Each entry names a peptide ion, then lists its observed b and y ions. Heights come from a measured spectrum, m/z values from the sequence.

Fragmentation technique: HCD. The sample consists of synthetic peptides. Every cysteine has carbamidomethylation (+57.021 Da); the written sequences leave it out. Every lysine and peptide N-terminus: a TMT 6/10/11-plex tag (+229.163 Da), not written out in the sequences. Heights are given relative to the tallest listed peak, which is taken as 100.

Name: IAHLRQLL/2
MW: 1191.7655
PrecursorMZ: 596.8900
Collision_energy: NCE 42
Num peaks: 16
132.10 10 y1
245.19 5 y2
332.72 12 b4(2+)
343.25 60 b1
373.24 2 y3
410.77 83 b5(2+)
414.29 96 b2
474.80 20 b6(2+)
529.35 21 y4
531.34 11 b7(2+)
551.35 100 b3
642.43 17 y5
664.43 22 b4
779.49 17 y6
820.54 2 b5
850.53 45 y7

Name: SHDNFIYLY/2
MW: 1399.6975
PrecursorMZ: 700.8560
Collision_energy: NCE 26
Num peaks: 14
182.08 2 y1
295.17 10 y2
342.17 8 b4(2+)
415.70 74 b5(2+)
454.26 1 b2
472.25 100 b6(2+)
553.78 86 b7(2+)
569.29 3 b3
610.32 10 b8(2+)
683.33 4 b4
830.40 17 b5
943.48 41 b6
1106.55 21 b7
1219.63 2 b8

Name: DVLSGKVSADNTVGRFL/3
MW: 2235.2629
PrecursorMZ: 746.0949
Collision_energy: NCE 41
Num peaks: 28
132.10 4 y1
279.17 15 y2
345.20 100 b1
435.27 4 y3
444.27 49 b2
492.29 12 y4
529.83 37 b6(2+)
557.35 41 b3
579.37 16 b7(2+)
591.36 10 y5
622.88 14 b8(2+)
644.38 21 b4
658.40 11 b9(2+)
692.41 23 y6
701.40 5 b5
715.92 59 b10(2+)
772.94 31 b11(2+)
796.95 4 y13(2+)
806.45 70 y7
823.46 13 b12(2+)
840.47 10 y14(2+)
897.01 12 y15(2+)
901.51 10 b14(2+)
921.48 7 y8
946.54 10 y16(2+)
992.52 6 y9
1079.55 15 y10
1178.62 9 y11

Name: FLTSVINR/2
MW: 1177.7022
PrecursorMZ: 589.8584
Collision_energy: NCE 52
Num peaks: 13
175.12 91 y1
289.16 14 y2
345.20 8 y6(2+)
377.24 100 b1
402.25 14 y3
490.32 55 b2
501.31 6 y4
588.35 8 y5
591.37 63 b3
678.40 53 b4
689.39 5 y6
777.47 4 b5
802.48 7 y7

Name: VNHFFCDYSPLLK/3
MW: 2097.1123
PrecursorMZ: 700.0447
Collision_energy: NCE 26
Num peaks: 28
290.67 8 b3(2+)
350.25 57 y4(2+)
364.21 19 b4(2+)
376.28 29 y1
393.77 10 y5(2+)
437.74 16 b5(2+)
443.28 3 b2
489.36 33 y2
517.76 16 b6(2+)
575.27 82 b7(2+)
580.34 16 b3
602.44 13 y3
612.83 1 y8(2+)
656.80 37 b8(2+)
699.50 100 y4
727.41 10 b4
748.85 5 b10(2+)
786.53 25 y5
805.39 6 b11(2+)
861.93 2 b12(2+)
874.48 5 b5
949.59 6 y6
1064.62 4 y7
1149.53 2 b7
1224.65 3 y8
1312.60 2 b8
1371.72 1 y9
1399.63 3 b9

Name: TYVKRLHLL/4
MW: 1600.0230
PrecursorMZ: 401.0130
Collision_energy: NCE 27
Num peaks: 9
132.10 5 y1
245.19 3 y2
369.57 2 b5(3+)
407.27 3 b6(3+)
452.96 100 b7(3+)
490.65 31 b8(3+)
494.28 1 b2
610.40 1 b6(2+)
678.93 1 b7(2+)

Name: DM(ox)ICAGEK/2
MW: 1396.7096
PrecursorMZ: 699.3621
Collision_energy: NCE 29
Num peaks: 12
345.20 78 b1
376.28 100 y1
492.23 22 b2
562.34 51 y3
605.32 44 b3
633.38 46 y4
765.35 21 b4
793.41 76 y5
836.38 28 b5
906.49 39 y6
1022.45 47 b7
1053.53 37 y7

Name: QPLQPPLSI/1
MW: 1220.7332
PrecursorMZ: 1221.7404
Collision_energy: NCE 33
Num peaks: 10
358.23 54 b1
429.27 7 y4
455.28 7 b2
526.32 85 y5
568.37 28 b3
696.42 100 b4
793.48 4 b5
864.52 7 y8
1003.61 3 b7
1090.65 2 b8